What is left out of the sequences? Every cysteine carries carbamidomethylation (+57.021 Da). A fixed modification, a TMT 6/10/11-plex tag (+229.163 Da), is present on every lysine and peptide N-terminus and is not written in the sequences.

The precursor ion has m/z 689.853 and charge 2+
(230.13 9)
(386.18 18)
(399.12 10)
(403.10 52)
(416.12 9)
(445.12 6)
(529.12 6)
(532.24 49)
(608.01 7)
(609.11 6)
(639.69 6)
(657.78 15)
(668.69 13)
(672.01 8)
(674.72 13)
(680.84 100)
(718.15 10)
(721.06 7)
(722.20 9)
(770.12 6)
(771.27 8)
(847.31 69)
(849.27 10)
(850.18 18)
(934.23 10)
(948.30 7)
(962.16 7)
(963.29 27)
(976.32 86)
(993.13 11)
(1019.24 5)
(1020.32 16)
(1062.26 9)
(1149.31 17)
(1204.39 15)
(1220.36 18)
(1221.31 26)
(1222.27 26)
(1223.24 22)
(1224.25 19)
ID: GVNFAEEPMR - 98%
Explained intensity: 53%
Neutral mass: 1377.691 Da
Residues whose order the peaks leave open: G1-V2, N3-A5, P8-M9
Fragment ions:
- 386.18: b2
- 403.10: y3
- 532.24: y4
- 680.84: p-H2O^2
- 718.15: b5
- 847.31: b6
- 948.30: a7
- 976.32: b7
- 993.13: y8
- 1204.39: b9

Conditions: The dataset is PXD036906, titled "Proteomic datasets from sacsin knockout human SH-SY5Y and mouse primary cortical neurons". Organism: Mus musculus. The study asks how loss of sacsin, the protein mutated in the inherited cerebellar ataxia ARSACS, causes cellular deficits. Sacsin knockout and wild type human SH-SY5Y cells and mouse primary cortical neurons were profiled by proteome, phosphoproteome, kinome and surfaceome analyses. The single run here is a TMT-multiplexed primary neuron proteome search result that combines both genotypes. Protease: trypsin. Fragmentation was carried out by CID. Low-resolution MS/MS; allow 0.5 m/z on fragment masses.